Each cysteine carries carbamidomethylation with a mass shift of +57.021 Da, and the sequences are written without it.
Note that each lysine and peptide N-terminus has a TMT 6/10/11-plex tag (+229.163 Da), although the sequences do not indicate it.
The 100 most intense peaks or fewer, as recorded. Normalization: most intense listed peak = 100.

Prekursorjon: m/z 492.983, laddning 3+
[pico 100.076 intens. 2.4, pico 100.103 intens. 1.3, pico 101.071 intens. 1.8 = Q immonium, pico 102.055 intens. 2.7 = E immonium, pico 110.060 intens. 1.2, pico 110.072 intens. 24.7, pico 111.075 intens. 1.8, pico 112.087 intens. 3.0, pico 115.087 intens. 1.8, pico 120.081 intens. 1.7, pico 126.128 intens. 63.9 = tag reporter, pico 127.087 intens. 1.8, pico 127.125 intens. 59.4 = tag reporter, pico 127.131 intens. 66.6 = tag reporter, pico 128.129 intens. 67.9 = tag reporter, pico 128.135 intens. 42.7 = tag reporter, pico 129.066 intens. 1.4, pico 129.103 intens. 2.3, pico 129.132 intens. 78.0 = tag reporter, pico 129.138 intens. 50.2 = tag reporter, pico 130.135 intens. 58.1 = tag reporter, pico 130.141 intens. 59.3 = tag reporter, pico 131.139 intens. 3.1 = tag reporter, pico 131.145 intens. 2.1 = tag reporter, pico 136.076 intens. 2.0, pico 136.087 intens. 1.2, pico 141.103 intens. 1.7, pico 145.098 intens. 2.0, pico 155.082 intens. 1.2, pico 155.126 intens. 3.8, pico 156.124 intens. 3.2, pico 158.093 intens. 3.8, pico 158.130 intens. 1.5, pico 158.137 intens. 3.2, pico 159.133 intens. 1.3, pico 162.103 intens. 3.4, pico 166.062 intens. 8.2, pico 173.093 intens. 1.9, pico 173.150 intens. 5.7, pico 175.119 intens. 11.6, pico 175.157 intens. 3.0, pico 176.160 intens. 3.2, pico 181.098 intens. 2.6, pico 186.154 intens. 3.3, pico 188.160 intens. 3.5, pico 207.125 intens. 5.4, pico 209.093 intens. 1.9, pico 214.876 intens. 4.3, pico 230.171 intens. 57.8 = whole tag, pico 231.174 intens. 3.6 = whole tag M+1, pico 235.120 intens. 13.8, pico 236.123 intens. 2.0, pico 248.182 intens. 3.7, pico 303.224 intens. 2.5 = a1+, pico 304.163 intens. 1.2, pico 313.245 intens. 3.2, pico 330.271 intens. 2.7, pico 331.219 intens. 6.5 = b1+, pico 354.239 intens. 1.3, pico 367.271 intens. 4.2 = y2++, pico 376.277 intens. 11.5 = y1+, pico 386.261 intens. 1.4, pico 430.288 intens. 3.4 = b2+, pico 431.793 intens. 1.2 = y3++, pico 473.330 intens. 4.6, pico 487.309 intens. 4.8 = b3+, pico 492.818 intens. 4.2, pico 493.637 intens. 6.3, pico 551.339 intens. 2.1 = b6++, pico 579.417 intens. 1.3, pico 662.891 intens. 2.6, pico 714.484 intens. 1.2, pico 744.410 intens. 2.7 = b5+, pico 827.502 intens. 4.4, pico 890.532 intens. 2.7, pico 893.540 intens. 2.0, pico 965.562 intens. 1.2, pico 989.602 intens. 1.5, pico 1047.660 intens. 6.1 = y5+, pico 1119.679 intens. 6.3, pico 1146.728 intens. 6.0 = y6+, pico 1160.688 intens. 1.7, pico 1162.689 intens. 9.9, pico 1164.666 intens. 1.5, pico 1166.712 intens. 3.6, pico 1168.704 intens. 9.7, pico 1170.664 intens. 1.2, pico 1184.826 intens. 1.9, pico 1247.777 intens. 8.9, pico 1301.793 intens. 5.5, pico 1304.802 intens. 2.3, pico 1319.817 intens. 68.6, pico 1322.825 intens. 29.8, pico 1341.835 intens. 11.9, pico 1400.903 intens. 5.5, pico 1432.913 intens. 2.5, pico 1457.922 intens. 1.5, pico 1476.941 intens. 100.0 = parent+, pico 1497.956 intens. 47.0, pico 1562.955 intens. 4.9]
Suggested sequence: TVGQEKK
Confidence: highly likely, 90%
Molecular formula: C57[13C]12H120N13[15N]3O18
Calculated monoisotopic mass: 1475.9280 Da
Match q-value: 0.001
From protein: Glutamine synthetase (GLUL, P15104)
Taxon: Homo sapiens
Observed mass: 1475.927 Da

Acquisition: This sample is of Homo sapiens origin. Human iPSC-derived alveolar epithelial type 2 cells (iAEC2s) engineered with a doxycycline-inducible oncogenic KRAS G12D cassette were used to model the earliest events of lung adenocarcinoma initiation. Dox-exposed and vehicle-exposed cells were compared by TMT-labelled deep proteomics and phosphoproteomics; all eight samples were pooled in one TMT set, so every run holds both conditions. Experimental condition: strain: iPSC line with NKX2-1 GFP and SFTPC tdTomato reporters; material: iPSC-derived alveolar epithelial type 2 cells; genotype: doxycycline-inducible KRAS G12D in AAVS1; extract: whole proteome; tmt mix: doxycycline vs vehicle. Enzyme: trypsin. Spectra from Q Exactive HF-X. Note that fragments of known charge are reported as if singly charged.